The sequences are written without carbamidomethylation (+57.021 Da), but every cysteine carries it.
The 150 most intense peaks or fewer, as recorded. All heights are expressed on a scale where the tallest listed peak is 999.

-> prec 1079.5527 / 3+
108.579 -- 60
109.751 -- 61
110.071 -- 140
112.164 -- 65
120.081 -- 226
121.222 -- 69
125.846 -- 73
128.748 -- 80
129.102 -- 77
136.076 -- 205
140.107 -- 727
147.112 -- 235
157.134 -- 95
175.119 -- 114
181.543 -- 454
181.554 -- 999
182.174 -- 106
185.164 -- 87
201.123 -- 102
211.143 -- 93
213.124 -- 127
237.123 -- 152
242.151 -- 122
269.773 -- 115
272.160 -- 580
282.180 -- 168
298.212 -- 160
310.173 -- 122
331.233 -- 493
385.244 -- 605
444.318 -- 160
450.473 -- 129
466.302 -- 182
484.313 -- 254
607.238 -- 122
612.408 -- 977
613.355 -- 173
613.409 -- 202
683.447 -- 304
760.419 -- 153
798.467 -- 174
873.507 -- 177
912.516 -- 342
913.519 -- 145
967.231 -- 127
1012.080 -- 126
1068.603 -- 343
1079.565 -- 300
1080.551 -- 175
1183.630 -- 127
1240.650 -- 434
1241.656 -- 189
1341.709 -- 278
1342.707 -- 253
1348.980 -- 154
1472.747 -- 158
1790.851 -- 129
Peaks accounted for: 612.41 y5, 385.24 b3, 272.16 b2, 331.23 y2, 1240.65 y12, 1068.60 y10, 912.52 y8, 683.45 y6, 1341.71 y13, 484.31 b4, 1342.71 y13 isotope, 147.11 y1, 120.08 imm F, 613.41 y5 isotope, 1241.66 y12 isotope, 466.30 b4-18, 873.51 b7, 798.47 y7, 613.36 b5, 282.18 internal PAL, 444.32 y3, 298.21 internal K(+56.03)I, 1472.75 y14, 760.42 b6, 913.52 y8 isotope, 1183.63 y11, 242.15 internal LQ, 129.10 y1-18
Putative peptide: SK(+56.03)IVEFLQSFDEITAMTGDGVNDAPALK(+56.03)K
Match confidence: 90%
PTMs: propionylation on K2 and propionylation on K28
Monoisotopic mass: 3235.6322 Da
Precursor error: +1.2 ppm
Share of listed intensity explained: 59%
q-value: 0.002
Protein: Sarcoplasmic/endoplasmic reticulum calcium ATPase 2 (ATP2A2, P16615)
Protein positions: 684-712
Organism: Homo sapiens
Precursor neutral mass: 3235.636 Da

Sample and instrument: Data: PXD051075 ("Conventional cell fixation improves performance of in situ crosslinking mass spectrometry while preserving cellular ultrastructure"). Species listed for the study: Escherichia coli and Homo sapiens. Sample conditions: strain: A549; material: cells; treatment: 4% formaldehyde fixation; dose: 1 mM labeling reagent; time: 30 min labeling; medium: Ham's F-12K with 10% FBS. The protein sample was treated with trypsin for digestion. How were the spectra acquired? On Orbitrap Eclipse, using HCD.